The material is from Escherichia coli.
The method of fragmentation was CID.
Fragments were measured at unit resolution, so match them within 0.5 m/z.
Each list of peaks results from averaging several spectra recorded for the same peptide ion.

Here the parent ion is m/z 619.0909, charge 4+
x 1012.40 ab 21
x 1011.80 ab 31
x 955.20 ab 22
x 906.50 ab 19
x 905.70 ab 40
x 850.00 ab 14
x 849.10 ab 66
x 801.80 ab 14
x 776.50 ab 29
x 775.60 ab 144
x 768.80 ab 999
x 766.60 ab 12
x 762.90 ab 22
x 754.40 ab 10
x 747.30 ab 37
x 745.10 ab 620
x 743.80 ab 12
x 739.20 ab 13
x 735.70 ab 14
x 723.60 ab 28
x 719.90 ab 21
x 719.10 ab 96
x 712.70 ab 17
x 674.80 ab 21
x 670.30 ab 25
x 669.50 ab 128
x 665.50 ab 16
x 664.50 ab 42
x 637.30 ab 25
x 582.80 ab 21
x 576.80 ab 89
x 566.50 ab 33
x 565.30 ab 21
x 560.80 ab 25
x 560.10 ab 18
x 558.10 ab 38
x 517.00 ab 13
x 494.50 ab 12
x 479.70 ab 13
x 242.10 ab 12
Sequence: AVAPILVLM[Oxidation]LVM[Oxidation]ASIANHQHGQK
Probability: 0.99
Molecular formula: C109H185N31O30S2
Monoisotopic mass: 2472.3345 Da
Matched intensity: 81%
Bond coverage: 8 of 22
Residues whose order the peaks leave open: A1-A3, P4-I5, M12-K23
Fragment annotation:
* 669.50 = y12++
* 719.10 = y13++
* 775.60 = y14++
* 849.10 = y15++
* 566.50 = y15+++
* 905.70 = y16++
* 955.20 = y17++
* 637.30 = y17+++
* 1011.80 = y18++
* 674.80 = y18+++
* 745.10 = y20+++
* 565.30 = b6
* 664.50 = b7
* 768.80 = y21+++ or b15-H2O++
* 665.50 = b7 13C